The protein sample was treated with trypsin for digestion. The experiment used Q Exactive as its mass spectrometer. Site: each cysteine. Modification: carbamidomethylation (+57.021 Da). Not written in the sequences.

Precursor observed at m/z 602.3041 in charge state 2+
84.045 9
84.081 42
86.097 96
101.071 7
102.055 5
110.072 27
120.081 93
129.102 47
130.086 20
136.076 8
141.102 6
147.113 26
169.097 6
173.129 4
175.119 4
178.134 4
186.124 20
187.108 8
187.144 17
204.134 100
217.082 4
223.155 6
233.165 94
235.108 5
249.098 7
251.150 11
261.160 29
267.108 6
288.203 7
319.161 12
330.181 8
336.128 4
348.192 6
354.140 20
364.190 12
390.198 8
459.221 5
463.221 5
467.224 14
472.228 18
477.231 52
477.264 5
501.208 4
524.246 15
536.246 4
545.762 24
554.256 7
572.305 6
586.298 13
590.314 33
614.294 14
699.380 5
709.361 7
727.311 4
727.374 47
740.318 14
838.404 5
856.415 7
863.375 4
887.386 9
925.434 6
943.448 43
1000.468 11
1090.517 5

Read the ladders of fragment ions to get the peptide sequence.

The precursor appears at m/z 602.3041 with charge 2+; its neutral mass is 1202.594 Da.

y series, C-terminal end first, starting from the mass of water plus a proton (19.018):
y1 147.113: +128.095 = K
y2 204.134: +57.021 = G
y3 319.161: +115.027 = D
y4 390.198: +71.037 = A
y6 590.314: +200.116 = a gap, perhaps L/I + S, or T + V
y8 856.415: +266.101 = a gap, perhaps E + H
y9 943.448: +87.033 = S
y10 1090.517: +147.069 = F
Subtract the last y ion from the whole peptide (MH+): 113.08 = L/I

b series, N-terminal end first, starting from the mass of a proton (1.007):
b2 261.160: +260.153 = a gap, perhaps F + L/I
b3 348.192: +87.032 = S
b4 477.231: +129.039 = E
b5 614.294: +137.063 = H
b6 727.374: +113.080 = L/I
b? 1000.468: +273.094 = a gap, perhaps S + W
Remaining mass between the last b ion and MH+ - H2O: 185.12 = a gap, perhaps G + K

Between the cleavages of b 727.374 and y 390.198, by the precursor mass: 87.04 = S

The sequence assigned to this spectrum is LFSEHLSADGK, and its computed mass is 1202.593 Da. These steps cannot tell L from I.

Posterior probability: 0.99
Ion assignments: y1 (147.113); y2 (204.134); y3 (319.161); y4 (390.198); y6 (590.314); y8 (856.415); y9 (943.448); y9 2+ (472.228); y10 (1090.517); y10 2+ (545.762); b2 (261.160); b3 (348.192); b4 (477.231); b5 (614.294); b6 (727.374); b6 2+ (364.190); b9 (1000.468); y1-H2O (129.102); y1-NH3 (130.086); y2-H2O (186.124); y2-NH3 (187.108); y6-H2O (572.305); y8-H2O (838.404); y9-H2O (925.434); y9-H2O 2+ (463.221); b3-H2O (330.181); b4-H2O (459.221); b6-H2O (709.361); a2 (233.165); a5 (586.298); a6 (699.380); int SE (217.082); int HL-CO (223.155); int FS (235.108); int EH-H2O (249.098); int HL (251.150); int EH (267.108); int SEH-H2O (336.128); int SEH (354.140); int SEHL (467.224); int FSEH (501.208); E-H2O immonium (84.045); K-NH3 immonium (84.081); L/I immonium (86.097); E immonium (102.055); H immonium (110.072); F immonium (120.081)